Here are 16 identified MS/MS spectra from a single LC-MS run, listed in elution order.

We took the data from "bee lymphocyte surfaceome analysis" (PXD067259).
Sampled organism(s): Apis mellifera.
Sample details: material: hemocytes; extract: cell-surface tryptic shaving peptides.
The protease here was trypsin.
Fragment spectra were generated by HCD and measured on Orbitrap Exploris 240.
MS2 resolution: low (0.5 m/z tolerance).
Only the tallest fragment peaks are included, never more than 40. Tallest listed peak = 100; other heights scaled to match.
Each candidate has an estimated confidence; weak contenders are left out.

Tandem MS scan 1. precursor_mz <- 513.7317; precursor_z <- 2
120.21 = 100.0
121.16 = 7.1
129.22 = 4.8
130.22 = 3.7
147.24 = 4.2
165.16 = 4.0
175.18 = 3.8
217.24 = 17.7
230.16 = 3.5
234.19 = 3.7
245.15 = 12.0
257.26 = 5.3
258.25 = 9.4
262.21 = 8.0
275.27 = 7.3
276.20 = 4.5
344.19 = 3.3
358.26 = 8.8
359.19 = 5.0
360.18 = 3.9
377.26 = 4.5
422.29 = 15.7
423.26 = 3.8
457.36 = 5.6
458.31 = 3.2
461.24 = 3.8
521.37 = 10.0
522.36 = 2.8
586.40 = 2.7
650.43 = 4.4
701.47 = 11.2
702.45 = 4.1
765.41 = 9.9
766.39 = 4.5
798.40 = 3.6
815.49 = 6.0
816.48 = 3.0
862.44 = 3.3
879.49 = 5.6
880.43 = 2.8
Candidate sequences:
#1 FNDEVM[Oxidation]QK | 99%
Share of listed intensity explained: 36%
From protein: Hexamerin 70b (Hex70b, Q6J4Q1)
Species: Apis mellifera
Termini: one end was not made by the enzyme
Residues the ladder does not order: none
What each peak is: 129.22 = y1-H2O, 147.24 = y1, 234.19 = a2, 245.15 = b2-NH3, 257.26 = y2-H2O, 258.25 = y2-NH3, 262.21 = b2, 275.27 = y2, 377.26 = b3, 422.29 = y3, 423.26 = y3 iso1, 521.37 = y4, 522.36 = y4 iso1, 650.43 = y5, 765.41 = y6, 766.39 = y6 iso1, 879.49 = y7, 880.43 = b7

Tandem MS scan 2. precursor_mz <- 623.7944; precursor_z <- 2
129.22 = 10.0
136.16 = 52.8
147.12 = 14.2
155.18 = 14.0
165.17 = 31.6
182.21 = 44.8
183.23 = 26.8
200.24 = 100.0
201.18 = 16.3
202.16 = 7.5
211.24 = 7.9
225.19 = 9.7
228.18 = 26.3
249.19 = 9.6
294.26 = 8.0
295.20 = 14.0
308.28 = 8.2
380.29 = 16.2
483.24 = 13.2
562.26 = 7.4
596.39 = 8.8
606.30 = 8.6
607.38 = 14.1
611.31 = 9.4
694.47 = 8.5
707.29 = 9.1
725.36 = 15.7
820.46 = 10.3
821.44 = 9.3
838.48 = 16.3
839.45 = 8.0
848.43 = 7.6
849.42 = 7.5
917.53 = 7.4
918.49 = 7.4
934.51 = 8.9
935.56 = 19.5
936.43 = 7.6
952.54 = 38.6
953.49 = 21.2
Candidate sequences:
#1 NLNQHSGSNLY | 99%
Share of listed intensity explained: 65%
Termini: one end was not made by the enzyme
Residues the ladder does not order: N1-L2, N3-H5, G7-S8
What each peak is: 136.16 = imm(Y), 165.17 = y1-NH3, 182.21 = y1, 200.24 = a2, 211.24 = b2-NH3, 228.18 = b2, 295.20 = y2, 380.29 = y7-H2O++, 607.38 = b5, 694.47 = b6, 820.46 = b8-H2O, 838.48 = b8, 839.45 = b8 iso1, 934.51 = b9-H2O, 935.56 = b9-NH3, 936.43 = b9-NH3 iso1, 952.54 = b9, 953.49 = b9 iso1

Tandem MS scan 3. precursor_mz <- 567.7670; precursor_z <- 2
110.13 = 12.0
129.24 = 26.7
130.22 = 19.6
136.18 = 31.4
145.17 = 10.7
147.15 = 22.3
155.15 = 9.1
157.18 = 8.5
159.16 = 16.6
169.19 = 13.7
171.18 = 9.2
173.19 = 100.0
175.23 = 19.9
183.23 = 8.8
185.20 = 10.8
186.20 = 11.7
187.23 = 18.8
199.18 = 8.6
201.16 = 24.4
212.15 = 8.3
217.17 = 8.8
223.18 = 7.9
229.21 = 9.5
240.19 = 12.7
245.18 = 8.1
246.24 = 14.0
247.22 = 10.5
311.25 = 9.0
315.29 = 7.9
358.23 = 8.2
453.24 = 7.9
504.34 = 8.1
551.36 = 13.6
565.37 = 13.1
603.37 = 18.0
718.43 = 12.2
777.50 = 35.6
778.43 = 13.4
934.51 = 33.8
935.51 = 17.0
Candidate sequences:
#1 SISEDVEEAR | 99%
Share of listed intensity explained: 43%
From protein: dihydropyrimidinase (LOC102654653, A0A7M7GTS1)
Species: Apis mellifera
Termini: one end was not made by the enzyme
Residues the ladder does not order: S1-I2, S3-E4
What each peak is: 157.18 = y1-H2O, 173.19 = a2, 175.23 = y1, 183.23 = b2-H2O, 201.16 = b2, 229.21 = y2-NH3, 246.24 = y2, 358.23 = y3-NH3, 504.34 = y4, 603.37 = y5, 718.43 = y6, 934.51 = y8, 935.51 = y8 iso1

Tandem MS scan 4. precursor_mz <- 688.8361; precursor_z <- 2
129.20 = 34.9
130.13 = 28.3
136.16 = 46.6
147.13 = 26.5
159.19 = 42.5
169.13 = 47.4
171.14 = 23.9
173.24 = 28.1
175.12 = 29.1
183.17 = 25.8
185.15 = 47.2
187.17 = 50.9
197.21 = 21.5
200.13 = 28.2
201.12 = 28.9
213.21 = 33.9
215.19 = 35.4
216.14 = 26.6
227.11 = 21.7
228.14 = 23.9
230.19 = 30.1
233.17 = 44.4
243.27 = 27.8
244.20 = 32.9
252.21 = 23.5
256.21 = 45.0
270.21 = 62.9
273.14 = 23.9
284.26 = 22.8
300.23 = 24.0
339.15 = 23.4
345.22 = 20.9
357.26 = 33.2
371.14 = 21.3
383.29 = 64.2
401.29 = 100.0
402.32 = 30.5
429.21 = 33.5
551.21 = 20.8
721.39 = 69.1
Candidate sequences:
#1 IGEENLGLSSSDR | 90%
Share of listed intensity explained: 16%
From protein: Fatty acyl-CoA reductase (LOC725187, A0A7M6UQ04)
Species: Apis mellifera
Termini: one end was not made by the enzyme
Residues the ladder does not order: I1-G2, N5-L6, G7-L8, S9-D12
What each peak is: 171.14 = b2, 175.12 = y1, 273.14 = y2-NH3, 300.23 = b3, 429.21 = b4, 551.21 = y5, 721.39 = y7

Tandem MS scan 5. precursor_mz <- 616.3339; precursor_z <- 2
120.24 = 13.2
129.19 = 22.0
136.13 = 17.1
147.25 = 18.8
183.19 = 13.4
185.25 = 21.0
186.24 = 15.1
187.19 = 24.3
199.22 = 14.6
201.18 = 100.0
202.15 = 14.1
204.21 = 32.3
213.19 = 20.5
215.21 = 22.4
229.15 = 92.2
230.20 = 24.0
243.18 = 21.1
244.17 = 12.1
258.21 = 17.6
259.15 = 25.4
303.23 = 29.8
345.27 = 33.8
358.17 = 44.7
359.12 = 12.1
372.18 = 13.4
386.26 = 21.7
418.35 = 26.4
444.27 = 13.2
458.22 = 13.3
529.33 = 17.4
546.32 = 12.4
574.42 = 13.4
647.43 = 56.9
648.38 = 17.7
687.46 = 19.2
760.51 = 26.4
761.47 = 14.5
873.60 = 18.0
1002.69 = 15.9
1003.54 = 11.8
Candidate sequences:
#1 VEELITQDVGK with an M+1 precursor | 99%
Share of listed intensity explained: 61%
From protein: procollagen-proline 4-dioxygenase (LOC408862, A0A7M7M0K9)
Species: Apis mellifera
Residues the ladder does not order: V1-E2
What each peak is: 129.19 = y1-H2O, 147.25 = y1, 187.19 = y2-NH3, 201.18 = a2, 204.21 = y2, 229.15 = b2, 303.23 = y3, 358.17 = b3, 359.12 = b3 iso1, 418.35 = y4, 529.33 = y5-NH3, 546.32 = y5, 647.43 = y6, 648.38 = y6 iso1, 760.51 = y7, 761.47 = y7 iso1, 873.60 = y8, 1002.69 = y9, 1003.54 = y9 iso1

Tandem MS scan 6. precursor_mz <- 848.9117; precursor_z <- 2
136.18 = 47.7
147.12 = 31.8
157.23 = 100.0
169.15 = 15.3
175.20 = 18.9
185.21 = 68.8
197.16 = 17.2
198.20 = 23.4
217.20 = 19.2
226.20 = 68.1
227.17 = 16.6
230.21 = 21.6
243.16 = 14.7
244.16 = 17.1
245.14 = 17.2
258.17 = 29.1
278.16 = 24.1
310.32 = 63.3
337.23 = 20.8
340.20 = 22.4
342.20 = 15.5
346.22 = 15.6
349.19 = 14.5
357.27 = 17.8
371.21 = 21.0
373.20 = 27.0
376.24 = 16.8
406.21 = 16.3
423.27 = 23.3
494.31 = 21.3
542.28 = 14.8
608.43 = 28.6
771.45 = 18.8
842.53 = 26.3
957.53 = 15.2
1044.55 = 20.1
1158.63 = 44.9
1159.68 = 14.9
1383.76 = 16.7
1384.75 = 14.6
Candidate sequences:
#1 AIEPQNSDAYNALYK | 99%
Share of listed intensity explained: 54%
From protein: DnaJ homolog subfamily C member 3 (LOC413441, A0A7M7LPI2)
Species: Apis mellifera
Termini: one end was not made by the enzyme
Residues the ladder does not order: A1-I2, P4-Q5
What each peak is: 136.18 = imm(Y), 147.12 = y1, 157.23 = a2, 185.21 = b2, 310.32 = y2, 406.21 = y3-NH3, 423.27 = y3, 494.31 = y4, 608.43 = y5, 771.45 = y6, 842.53 = y7, 957.53 = y8, 1044.55 = y9, 1158.63 = y10, 1159.68 = y10 iso1, 1383.76 = y12, 1384.75 = y12 iso1

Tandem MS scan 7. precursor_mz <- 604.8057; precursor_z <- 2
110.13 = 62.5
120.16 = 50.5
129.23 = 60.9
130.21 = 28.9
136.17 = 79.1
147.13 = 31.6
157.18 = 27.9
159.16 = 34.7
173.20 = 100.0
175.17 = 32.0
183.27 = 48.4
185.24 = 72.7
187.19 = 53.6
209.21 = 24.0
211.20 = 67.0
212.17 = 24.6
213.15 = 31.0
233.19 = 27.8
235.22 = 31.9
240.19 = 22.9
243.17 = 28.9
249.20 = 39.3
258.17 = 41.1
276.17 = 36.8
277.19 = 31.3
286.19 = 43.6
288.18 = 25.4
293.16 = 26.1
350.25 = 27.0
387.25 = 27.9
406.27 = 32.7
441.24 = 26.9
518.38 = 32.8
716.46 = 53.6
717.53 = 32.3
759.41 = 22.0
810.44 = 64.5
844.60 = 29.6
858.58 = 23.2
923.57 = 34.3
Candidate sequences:
#1 ADVIYELEEK | 99%
Share of listed intensity explained: 34%
From protein: Pentatricopeptide repeat-containing protein 2, mitochondrial (LOC552071, A0A7M7GLW3)
Species: Apis mellifera
Termini: one end was not made by the enzyme
Residues the ladder does not order: A1-D2, Y5-E6, L7-E8
What each peak is: 129.23 = y1-H2O, 136.17 = imm(Y), 147.13 = y1, 159.16 = a2, 187.19 = b2, 258.17 = a3, 276.17 = y2, 286.19 = b3, 387.25 = y3-H2O, 518.38 = y4, 810.44 = y6, 923.57 = y7

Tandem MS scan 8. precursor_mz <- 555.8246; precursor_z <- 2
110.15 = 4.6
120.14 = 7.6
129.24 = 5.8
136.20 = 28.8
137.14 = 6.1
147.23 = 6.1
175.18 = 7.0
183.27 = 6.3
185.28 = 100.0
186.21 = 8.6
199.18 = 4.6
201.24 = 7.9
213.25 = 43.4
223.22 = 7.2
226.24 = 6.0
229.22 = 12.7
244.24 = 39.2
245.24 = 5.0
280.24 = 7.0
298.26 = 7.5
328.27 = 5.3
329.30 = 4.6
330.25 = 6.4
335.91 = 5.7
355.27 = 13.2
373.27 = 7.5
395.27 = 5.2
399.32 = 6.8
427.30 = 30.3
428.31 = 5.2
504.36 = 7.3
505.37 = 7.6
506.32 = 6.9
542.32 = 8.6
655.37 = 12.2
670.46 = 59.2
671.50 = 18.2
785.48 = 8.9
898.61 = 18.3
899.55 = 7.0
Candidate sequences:
#1 IVLDPSLEPK | 99%
Share of listed intensity explained: 61%
From protein: Synaptic vesicle membrane protein VAT-1 homolog-like isoform X1 (409207, A0A7M7H0J4)
Species: Apis mellifera
Residues the ladder does not order: I1-V2, P5-L7
What each peak is: 129.24 = y1-H2O, 147.23 = y1, 185.28 = a2, 213.25 = b2, 226.24 = y2-H2O, 244.24 = y2, 298.26 = a3, 335.91 = y6++, 355.27 = y3-H2O, 373.27 = y3, 670.46 = y6, 671.50 = y6 iso1, 785.48 = y7, 898.61 = y8, 899.55 = y8 iso1

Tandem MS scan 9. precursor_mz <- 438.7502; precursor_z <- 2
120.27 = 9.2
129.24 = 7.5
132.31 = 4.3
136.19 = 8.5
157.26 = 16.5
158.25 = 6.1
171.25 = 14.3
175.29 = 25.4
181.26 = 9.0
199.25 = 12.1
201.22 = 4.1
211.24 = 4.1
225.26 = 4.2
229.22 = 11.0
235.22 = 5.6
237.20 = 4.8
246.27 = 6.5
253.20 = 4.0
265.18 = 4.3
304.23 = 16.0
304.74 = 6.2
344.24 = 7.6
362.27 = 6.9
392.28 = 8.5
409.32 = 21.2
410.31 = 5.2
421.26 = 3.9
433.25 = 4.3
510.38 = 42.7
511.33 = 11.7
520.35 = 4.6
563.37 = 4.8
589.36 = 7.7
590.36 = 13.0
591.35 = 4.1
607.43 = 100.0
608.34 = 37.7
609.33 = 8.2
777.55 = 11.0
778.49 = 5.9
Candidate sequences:
#1 VGIPTYAR | 99%
Share of listed intensity explained: 74%
From protein: Chitinase-like protein EN03 isoform X1 (LOC413324, A0A7M7IRR6)
Species: Apis mellifera
Termini: one end was not made by the enzyme
Residues the ladder does not order: none
What each peak is: 129.24 = a2, 136.19 = imm(Y), 157.26 = b2, 175.29 = y1, 229.22 = y2-NH3, 246.27 = y2, 253.20 = b3-NH3, 304.23 = y5++, 392.28 = y3-NH3, 409.32 = y3, 410.31 = y3 iso1, 510.38 = y4, 511.33 = y4 iso1, 589.36 = y5-H2O, 590.36 = y5-NH3, 591.35 = y5-NH3 iso1, 607.43 = y5, 608.34 = y5 iso1, 777.55 = y7, 778.49 = y7 iso1

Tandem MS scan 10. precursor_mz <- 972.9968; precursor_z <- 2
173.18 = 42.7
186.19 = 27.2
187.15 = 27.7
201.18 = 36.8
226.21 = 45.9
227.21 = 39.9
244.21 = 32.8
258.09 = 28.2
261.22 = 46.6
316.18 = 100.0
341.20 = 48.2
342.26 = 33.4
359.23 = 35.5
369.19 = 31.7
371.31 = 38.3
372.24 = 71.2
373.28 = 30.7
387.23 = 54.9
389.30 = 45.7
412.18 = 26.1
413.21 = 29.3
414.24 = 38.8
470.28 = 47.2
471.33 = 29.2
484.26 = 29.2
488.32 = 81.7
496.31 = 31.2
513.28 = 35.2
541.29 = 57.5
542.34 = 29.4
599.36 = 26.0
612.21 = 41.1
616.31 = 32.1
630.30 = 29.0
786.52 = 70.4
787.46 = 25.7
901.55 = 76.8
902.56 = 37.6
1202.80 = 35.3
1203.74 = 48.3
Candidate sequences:
#1 AEDAATAISTLN[Deamidated]GLQVQNK | 95%
Share of listed intensity explained: 57%
From protein: Sex-lethal homolog isoform X1 (725679, A0A7M7GT27)
Species: Apis mellifera
Residues the ladder does not order: A1-E2, A5-A7, S9-L11, G13-L14, N18-K19
What each peak is: 173.18 = a2, 201.18 = b2, 261.22 = y2, 316.18 = b3, 359.23 = a4, 369.19 = b4-H2O, 371.31 = y3-H2O, 387.23 = b4, 389.30 = y3, 470.28 = y4-H2O, 488.32 = y4, 541.29 = b6-H2O, 599.36 = y5-NH3, 616.31 = y5, 630.30 = b7, 786.52 = y7, 787.46 = y7 iso1, 901.55 = y8, 902.56 = y8 iso1, 1202.80 = y11

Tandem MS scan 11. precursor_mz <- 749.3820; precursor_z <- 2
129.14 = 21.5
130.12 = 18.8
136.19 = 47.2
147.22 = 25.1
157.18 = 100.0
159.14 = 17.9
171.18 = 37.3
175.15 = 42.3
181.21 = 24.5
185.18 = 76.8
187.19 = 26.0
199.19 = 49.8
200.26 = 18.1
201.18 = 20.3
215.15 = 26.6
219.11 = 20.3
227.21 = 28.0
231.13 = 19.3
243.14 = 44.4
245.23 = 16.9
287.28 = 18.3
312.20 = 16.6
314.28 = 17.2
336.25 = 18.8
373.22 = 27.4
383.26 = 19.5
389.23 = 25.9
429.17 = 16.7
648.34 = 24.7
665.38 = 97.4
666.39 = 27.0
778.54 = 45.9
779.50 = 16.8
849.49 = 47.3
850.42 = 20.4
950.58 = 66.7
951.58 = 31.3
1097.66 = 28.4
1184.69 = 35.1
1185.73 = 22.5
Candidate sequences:
#1 ALESFTALPYTER | 99%
Share of listed intensity explained: 62%
Termini: one end was not made by the enzyme
Residues the ladder does not order: A1-L2, P9-E12
What each peak is: 136.19 = imm(Y), 157.18 = a2 or y1-H2O, 175.15 = y1, 185.18 = b2, 287.28 = y2-NH3, 314.28 = b3, 373.22 = a4, 383.26 = b4-H2O, 648.34 = y5-NH3 or y11-H2O++, 665.38 = y5, 666.39 = y5 iso1, 778.54 = y6, 779.50 = y6 iso1, 849.49 = y7, 850.42 = y7 iso1, 950.58 = y8, 951.58 = y8 iso1, 1097.66 = y9, 1184.69 = y10, 1185.73 = y10 iso1

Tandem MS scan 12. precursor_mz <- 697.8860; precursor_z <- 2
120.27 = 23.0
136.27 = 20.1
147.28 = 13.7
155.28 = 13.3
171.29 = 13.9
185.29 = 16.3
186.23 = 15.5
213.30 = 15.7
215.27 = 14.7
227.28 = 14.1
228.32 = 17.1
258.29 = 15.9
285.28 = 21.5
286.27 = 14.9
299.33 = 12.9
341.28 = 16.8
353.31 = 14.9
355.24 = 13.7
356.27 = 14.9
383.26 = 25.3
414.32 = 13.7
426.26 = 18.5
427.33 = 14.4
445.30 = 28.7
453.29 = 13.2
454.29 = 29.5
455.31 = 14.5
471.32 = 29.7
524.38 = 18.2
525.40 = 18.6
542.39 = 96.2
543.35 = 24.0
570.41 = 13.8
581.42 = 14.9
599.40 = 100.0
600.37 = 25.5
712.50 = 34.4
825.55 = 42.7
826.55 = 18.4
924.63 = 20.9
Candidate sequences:
#1 N[Deamidated]GINAVLLGPPGSGK | 85%
#2 NGIN[Deamidated]AVLLGPPGSGK | 10%
The peaks do not settle the modification site.
Share of listed intensity explained: 62%
From protein: Adenylate kinase (551523, A0A7M7RAT2)
Species: Apis mellifera
Residues the ladder does not order: N1-A5, P11-G14
What each peak is (first sequence): 147.28 = y1, 258.29 = a3, 383.26 = b4-NH3, 445.30 = y5, 453.29 = b5-H2O, 454.29 = b5-NH3, 471.32 = b5, 524.38 = y6-H2O, 542.39 = y6, 543.35 = y6 iso1, 570.41 = b6, 581.42 = y7-H2O, 599.40 = y7, 600.37 = y7 iso1, 712.50 = y8, 825.55 = y9, 826.55 = y9 iso1, 924.63 = y10

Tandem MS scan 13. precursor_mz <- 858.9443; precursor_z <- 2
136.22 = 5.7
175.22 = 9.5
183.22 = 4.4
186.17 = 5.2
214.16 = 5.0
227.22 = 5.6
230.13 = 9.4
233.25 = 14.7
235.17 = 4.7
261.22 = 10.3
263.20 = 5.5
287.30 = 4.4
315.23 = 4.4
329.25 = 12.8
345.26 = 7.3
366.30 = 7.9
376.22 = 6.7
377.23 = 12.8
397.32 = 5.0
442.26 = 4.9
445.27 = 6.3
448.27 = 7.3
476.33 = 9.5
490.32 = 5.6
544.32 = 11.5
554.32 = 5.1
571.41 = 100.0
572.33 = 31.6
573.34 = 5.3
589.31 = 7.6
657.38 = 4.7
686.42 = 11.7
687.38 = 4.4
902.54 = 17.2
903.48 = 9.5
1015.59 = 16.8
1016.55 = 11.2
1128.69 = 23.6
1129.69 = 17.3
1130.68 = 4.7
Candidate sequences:
#1 IFDNVLITDDPEVAR | 99%
Share of listed intensity explained: 68%
From protein: Calreticulin (409165, A0A7M7GLV6)
Species: Apis mellifera
Termini: one end was not made by the enzyme
Residues the ladder does not order: I1-F2, T8-D9, P11-E12, V13-A14
What each peak is: 175.22 = y1, 233.25 = a2, 261.22 = b2, 345.26 = y3, 376.22 = b3, 490.32 = b4, 554.32 = y5-NH3, 571.41 = y5, 572.33 = y5 iso1, 589.31 = b5, 686.42 = y6, 687.38 = y6 iso1, 902.54 = y8, 903.48 = y8 iso1, 1015.59 = y9, 1016.55 = y9 iso1, 1128.69 = y10, 1129.69 = y10 iso1

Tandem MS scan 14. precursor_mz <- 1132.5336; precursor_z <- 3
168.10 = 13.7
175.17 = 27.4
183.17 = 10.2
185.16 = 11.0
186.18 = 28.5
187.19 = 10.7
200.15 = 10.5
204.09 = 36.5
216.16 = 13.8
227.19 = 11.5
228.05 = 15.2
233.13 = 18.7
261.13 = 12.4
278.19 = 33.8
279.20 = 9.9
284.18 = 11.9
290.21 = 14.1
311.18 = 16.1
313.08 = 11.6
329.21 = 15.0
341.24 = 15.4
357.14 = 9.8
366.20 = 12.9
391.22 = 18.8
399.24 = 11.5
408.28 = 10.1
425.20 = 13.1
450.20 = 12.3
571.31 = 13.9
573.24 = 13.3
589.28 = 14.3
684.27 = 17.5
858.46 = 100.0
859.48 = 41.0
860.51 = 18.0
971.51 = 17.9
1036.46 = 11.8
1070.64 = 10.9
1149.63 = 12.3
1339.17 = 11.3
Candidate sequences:
#1 YNLNTLPAGSAGVDDHEIADEAAVIPGMGPEDR with an M+1 precursor | 90%
Share of listed intensity explained: 44%
From protein: Uncharacterized protein LOC413618 (413618, A0A7M7R749)
Species: Apis mellifera
Residues the ladder does not order: Y1-N2, N4-A22, P26-M28, G29-E31
What each peak is: 175.17 = y1, 261.13 = b2-NH3, 278.19 = b2, 290.21 = y2, 391.22 = b3, 571.31 = y11++, 573.24 = y5, 589.28 = b5-NH3, 858.46 = y8, 859.48 = y8 iso1, 971.51 = y9, 1070.64 = y10

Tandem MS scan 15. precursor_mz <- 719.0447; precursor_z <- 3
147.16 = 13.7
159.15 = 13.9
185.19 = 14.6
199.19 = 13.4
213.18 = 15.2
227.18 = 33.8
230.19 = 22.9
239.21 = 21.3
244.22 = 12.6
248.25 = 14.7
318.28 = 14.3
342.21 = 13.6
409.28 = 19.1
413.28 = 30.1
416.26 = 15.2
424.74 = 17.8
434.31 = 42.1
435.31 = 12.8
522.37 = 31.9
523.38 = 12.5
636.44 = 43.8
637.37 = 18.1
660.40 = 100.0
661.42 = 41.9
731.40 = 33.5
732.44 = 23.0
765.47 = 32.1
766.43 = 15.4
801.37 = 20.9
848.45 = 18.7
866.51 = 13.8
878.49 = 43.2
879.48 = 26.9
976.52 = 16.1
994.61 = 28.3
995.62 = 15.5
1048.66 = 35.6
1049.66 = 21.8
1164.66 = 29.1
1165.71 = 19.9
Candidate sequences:
#1 HTIGLNETQLGIVAPEWM[Oxidation]K with an M+2 precursor | 98%
Share of listed intensity explained: 37%
From protein: Enoyl-CoA delta isomerase 1, mitochondrial (LOC552000, A0A7M7R9Y8)
Species: Apis mellifera
Residues the ladder does not order: H1-T2, I3-G4, L10-G11, I12-M18
What each peak is: 147.16 = y1, 159.15 = imm(W), 239.21 = b2, 409.28 = b4, 522.37 = b5, 523.38 = b5 iso1, 636.44 = b6, 637.37 = b6 iso1, 765.47 = b7, 766.43 = b7 iso1, 848.45 = b8-H2O, 866.51 = b8, 976.52 = b9-H2O, 994.61 = b9, 995.62 = b9 iso1, 1164.66 = b11, 1165.71 = b11 iso1

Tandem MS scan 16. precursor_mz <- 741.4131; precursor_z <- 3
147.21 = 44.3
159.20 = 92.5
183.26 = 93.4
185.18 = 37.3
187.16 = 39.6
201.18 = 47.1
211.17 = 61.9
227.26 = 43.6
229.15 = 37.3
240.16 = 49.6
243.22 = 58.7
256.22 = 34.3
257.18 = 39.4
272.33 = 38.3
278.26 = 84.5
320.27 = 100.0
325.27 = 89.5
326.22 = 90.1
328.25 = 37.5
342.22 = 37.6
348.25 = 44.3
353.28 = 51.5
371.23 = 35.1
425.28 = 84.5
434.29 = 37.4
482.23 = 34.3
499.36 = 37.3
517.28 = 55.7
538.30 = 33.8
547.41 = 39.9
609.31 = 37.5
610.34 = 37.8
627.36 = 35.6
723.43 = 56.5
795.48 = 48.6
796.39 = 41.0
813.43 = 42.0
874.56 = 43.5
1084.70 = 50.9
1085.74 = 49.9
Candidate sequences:
#1 QQIEQWPLNPLDVIISSIK with an M+1 precursor | 99%
Share of listed intensity explained: 26%
From protein: Ribosomal RNA-processing protein 8 (LOC724435, A0A7M7FYP0)
Species: Apis mellifera
Residues the ladder does not order: I3-E4, P7-N9, P10-L11, D12-I14, S16-I18
What each peak is: 147.21 = y1, 159.20 = imm(W), 229.15 = a2, 257.18 = b2, 342.22 = a3, 434.29 = y4, 499.36 = b4, 547.41 = y5, 627.36 = b5, 813.43 = b6, 874.56 = y8, 1084.70 = y10